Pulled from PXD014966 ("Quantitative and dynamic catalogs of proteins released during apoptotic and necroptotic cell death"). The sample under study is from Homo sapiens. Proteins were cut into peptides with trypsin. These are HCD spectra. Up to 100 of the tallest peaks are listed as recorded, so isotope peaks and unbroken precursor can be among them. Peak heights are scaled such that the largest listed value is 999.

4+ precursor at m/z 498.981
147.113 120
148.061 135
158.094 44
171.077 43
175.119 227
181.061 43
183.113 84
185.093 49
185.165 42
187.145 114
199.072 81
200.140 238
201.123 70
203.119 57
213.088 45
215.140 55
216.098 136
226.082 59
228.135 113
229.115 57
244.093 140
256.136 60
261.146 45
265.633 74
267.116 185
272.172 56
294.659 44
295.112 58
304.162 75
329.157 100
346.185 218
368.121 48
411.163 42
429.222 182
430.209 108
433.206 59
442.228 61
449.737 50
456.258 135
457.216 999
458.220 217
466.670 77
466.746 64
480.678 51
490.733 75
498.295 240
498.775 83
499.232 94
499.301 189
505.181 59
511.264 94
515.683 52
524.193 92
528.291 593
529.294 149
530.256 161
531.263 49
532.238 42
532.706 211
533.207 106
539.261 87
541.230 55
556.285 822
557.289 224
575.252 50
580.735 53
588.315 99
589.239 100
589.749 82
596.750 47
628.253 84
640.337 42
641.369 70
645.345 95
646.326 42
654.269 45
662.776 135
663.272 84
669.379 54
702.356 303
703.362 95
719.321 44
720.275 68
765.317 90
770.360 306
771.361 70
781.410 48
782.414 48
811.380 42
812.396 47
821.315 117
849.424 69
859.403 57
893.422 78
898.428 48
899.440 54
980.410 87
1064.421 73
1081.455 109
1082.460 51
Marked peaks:
148.061: y1+
229.115: b4++
261.146: y2+
329.157: b3+
368.121: int HDD
429.222: a4+
457.216: b4+
458.220: b4+ 13C
505.181: int HHDD
528.291: a5+
529.294: a5+ 13C
539.261: b5-NH3+
541.230: y9++
556.285: b5+
557.289: b5+ 13C
596.750: y10-H2O++
628.253: y5+
654.269: y11-NH3++
662.776: y11++
663.272: y11++ 13C
719.321: y12++
765.317: y6+
980.410: y8+
1064.421: y9-NH3+
1081.455: y9+
1082.460: y9+ 13C
Candidate sequences:
#1 RDGQVINETSQHHDDLE [99%]
Modifications: none
Calculated mass: 1991.8933 Da
Intensity explained: 40%
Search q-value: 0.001
From protein: Vimentin (VIM, P08670)
Observed mass: 1991.895 Da
Peptide ends: one end was not made by the enzyme
Stretches of unproven order: R1-G3, N7-E8, S10-Q11, H13-D15